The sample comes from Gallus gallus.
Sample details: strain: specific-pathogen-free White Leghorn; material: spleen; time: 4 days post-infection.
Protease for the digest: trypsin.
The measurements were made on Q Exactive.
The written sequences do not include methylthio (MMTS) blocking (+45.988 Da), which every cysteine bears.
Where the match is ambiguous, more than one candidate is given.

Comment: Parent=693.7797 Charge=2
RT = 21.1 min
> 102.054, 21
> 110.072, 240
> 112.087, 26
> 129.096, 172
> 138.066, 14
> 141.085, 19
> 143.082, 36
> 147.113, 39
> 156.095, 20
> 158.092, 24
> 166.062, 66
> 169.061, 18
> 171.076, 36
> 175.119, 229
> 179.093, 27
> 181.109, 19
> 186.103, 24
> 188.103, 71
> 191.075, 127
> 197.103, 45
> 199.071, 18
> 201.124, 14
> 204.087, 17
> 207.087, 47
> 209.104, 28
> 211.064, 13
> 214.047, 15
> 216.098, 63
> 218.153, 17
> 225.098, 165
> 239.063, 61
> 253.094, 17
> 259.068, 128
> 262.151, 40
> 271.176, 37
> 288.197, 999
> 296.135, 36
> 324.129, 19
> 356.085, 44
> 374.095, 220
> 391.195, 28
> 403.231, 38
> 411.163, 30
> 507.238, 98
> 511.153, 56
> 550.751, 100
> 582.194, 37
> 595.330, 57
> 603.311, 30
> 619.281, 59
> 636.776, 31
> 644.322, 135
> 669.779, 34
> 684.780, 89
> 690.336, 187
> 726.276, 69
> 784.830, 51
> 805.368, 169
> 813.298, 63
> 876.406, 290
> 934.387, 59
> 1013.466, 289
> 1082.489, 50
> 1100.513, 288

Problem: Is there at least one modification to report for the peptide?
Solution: None.

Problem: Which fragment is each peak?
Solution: {"175.119": "y1 +R", "403.231": "y3 +DI", "603.311": "y5 +AE", "690.336": "y6 +S", "805.368": "y7 +D", "876.406": "y8 +A", "1013.466": "y9 +H", "507.238": "y9++", "550.751": "y10++ +S", "619.281": "y11++ +H", "374.095": "b3 +CHS", "511.153": "b4 +H", "582.194": "b5 +A", "158.092": "y1-NH3", "271.176": "y2-NH3", "1082.489": "y10-H2O", "356.085": "b3-H2O", "259.068": "a2", "684.780": "parent-H2O++", "181.109": "int(HA-CO)", "197.103": "int(HS-CO)", "207.087": "int(HS-H2O)", "209.104": "int(HA)", "225.098": "int(HS)", "296.135": "int(SHA)", "324.129": "int(HAD)", "411.163": "int(SHAD)", "102.054": "imm(E)", "110.072": "imm(H)", "112.087": "imm(R-NH3)"}

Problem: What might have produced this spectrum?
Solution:
1. CHSHADSAEDIR	0.99

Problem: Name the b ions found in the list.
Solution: b3, b4 and b5.

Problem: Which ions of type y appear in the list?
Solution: y1, y3, y5, y6, y7, y8, y9, y10 and y11.

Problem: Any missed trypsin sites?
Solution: Zero.

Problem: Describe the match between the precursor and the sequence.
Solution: A theoretical m/z of 693.7799 puts the error at -0.3 ppm.